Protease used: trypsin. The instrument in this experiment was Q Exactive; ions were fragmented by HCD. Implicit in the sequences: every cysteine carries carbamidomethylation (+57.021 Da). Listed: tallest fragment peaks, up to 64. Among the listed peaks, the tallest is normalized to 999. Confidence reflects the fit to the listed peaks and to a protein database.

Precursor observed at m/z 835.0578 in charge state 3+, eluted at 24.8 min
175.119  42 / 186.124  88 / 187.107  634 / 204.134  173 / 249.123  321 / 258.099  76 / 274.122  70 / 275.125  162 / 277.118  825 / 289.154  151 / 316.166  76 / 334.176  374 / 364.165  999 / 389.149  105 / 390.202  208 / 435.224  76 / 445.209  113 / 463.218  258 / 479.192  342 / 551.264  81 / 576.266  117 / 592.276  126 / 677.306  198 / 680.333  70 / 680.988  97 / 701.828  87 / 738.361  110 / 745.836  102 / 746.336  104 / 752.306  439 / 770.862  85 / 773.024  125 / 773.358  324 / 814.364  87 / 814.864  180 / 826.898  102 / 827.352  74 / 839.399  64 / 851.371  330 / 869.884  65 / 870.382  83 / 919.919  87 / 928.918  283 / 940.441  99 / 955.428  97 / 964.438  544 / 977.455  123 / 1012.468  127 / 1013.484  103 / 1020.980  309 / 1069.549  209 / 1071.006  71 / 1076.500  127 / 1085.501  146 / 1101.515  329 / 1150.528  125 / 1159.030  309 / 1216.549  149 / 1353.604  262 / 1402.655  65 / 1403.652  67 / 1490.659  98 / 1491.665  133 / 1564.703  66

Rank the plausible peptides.
SVFELATQHHHDHLVCLDCGK, probability 99%

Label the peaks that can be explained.
y3	364.165
int. FE	277.118
b2	187.107
y16 2+	964.438
y6	752.306
b3	334.176
y4	479.192
y7	851.371
y9	1101.515
y19 3+ iso1	773.358
int. FE-CO	249.123
y17 2+	1020.980
y19 2+	1159.030
y15 2+	928.918
y11	1353.604
b4	463.218
int. FEL	390.202
y11 2+	677.306
y2	204.134
int. HH	275.125
y10	1216.549
y18 2+	1085.501
y12 iso1	1491.665
y17-NH3 2+	1012.468
y18-H2O 2+	1076.500
y5	592.276
y19 3+	773.024
b19 2+	1150.528
b4-H2O	445.209
int. CLD	389.149
y12 2+ iso1	746.336
b14 2+	826.898
y12 2+	745.836
y12	1490.659
y16-H2O 2+	955.428
y2-H2O	186.124
y15-H2O 2+	919.919
b12 2+	701.828
y13 2+	814.364
y14-NH3 2+ iso1	870.382
y9 2+	551.264
a4	435.224
b3-H2O	316.166
int. CL	274.122
b12 iso1	1403.652
b12	1402.655
y14-NH3 2+	869.884